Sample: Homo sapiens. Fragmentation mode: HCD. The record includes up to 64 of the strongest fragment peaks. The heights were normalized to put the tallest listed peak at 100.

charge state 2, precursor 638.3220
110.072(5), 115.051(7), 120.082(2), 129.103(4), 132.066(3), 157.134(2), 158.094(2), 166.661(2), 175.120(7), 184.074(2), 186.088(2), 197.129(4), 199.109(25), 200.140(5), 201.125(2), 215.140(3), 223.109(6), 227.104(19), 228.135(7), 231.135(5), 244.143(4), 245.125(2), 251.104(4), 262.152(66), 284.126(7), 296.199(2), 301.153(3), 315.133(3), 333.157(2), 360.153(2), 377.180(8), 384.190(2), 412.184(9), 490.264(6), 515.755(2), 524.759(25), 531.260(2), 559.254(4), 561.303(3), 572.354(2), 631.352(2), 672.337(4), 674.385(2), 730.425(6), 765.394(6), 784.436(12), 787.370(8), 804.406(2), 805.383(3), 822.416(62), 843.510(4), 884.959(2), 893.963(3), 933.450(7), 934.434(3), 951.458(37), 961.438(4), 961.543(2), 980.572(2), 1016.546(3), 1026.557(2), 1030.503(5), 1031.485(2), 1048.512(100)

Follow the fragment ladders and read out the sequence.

The precursor is at m/z 638.3220, its charge is 2+, and its neutral mass is 1274.629 Da.

y series from the C-terminal end, starting value H2O + H+ (19.018):
y1 175.120: +156.102 = R
y2 262.152: +87.032 = S
y3 377.180: +115.028 = D
y4 490.264: +113.084 = L/I
y6 765.394: +275.130 = a gap (could be F + Q, or K + M(+15.99), in either order)
y7 822.416: +57.022 = G
y8 951.458: +129.042 = E
y9 1048.512: +97.054 = P
Remainder from the last y ion to MH+: 227.12 = a gap (could be A + R, or L/I + N, or Q + V, in either order)

b series | from N-terminus | start H+ (1.007):
b ion 115.051: +114.044 = a mass that would fit N, or G + G
b ion 228.135: +113.084 = L/I

Together the steps give [gap 114.044]LPEG[gap 275.130]LDSR, with each open stretch written as its mass. Read L as L or I.

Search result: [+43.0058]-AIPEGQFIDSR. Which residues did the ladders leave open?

114.044: [+43.0058]-A, 114.043 by calculation
275.130: QF, 275.127 by calculation
Total: 1274.626 Da calculated, 1274.629 Da from the precursor.

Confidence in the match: confident
Annotation: {"175.120": "y1", "262.152": "y2", "377.180": "y3", "490.264": "y4", "765.394": "y6", "822.416": "y7", "951.458": "y8", "1048.512": "y9", "524.759": "y9 2+", "115.051": "b1", "228.135": "b2", "158.094": "y1-NH3", "244.143": "y2-H2O", "245.125": "y2-NH3", "360.153": "y3-NH3", "804.406": "y7-H2O", "805.383": "y7-NH3", "933.450": "y8-H2O", "934.434": "y8-NH3", "1030.503": "y9-H2O", "1031.485": "y9-NH3", "515.755": "y9-H2O 2+", "200.140": "a2", "186.088": "int GQ", "199.109": "int PE-CO", "227.104": "int PE", "284.126": "int PEG", "315.133": "int EGQ", "333.157": "int GQF", "412.184": "int PEGQ", "559.254": "int PEGQF", "672.337": "int PEGQFI", "120.082": "immonium F"}